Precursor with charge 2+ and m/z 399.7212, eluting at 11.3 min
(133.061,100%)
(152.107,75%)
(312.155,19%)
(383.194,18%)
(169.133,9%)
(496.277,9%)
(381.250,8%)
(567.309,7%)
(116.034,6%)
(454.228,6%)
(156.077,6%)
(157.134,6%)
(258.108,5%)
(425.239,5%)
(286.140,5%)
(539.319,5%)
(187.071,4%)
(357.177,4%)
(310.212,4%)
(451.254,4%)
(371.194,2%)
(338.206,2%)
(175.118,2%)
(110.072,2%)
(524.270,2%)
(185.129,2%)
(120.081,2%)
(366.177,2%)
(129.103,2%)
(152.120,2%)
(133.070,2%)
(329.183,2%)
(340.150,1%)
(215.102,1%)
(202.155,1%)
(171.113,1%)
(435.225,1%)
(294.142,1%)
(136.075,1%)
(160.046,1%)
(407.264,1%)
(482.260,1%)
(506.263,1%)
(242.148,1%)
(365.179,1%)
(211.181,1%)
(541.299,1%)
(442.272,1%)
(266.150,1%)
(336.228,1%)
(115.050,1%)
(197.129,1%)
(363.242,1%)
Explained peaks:
  133.061 y1
  185.129 b2
  381.250 b3
  496.277 b4
  567.309 b5
  115.050 y1-H2O
  116.034 y1-NH3
  215.102 y2-NH3
  286.140 y3-NH3
  363.242 b3-H2O
  157.134 a2
  539.319 a5
  171.113 internal AV
  187.071 internal DA
  310.212 internal LK(+68.03)
  312.155 internal K(+68.03)D
  383.194 internal K(+68.03)DA
  425.239 internal LK(+68.03)D
  482.260 internal K(+68.03)DAV
Proposed peptide: ALK(+68.03)DAVN
Reliability: 95%
Theoretical neutral mass: 797.4283 Da; Precursor mass error: -0.6 ppm; Matched intensity: 58%; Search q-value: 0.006; From protein: DNA-binding protein HU-beta (hupB, P0ACF6); Protein positions: 84-90; Observed mass: 797.428 Da

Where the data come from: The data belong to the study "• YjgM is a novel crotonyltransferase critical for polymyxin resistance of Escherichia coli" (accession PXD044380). The specimen is from Escherichia coli. Sample details: material: whole-cell protein; genotype: wild type; extract: crotonyl-lysine peptide enrichment. The sample was digested using trypsin. Instrument: Q Exactive; fragmentation: HCD.